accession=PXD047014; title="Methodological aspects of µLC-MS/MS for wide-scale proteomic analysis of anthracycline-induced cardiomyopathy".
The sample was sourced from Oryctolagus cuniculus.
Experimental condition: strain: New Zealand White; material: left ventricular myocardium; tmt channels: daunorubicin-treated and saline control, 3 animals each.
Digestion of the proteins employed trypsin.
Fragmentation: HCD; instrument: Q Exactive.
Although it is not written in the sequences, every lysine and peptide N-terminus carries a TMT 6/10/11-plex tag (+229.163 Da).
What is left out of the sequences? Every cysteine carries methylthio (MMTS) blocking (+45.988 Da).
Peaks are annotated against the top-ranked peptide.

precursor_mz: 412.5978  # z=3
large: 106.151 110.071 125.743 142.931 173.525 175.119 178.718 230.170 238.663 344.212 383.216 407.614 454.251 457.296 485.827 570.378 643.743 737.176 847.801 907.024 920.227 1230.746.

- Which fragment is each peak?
  110.071 -> H immonium; 175.119 -> y1; 230.170 -> cleaved tag; 344.212 -> b1; 383.216 -> y3; 454.251 -> y4; 457.296 -> b2; 570.378 -> b3

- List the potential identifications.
  NLLVLAAHR
Estimated probability: 0.99
Close rivals: n/a

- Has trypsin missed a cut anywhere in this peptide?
  None were missed.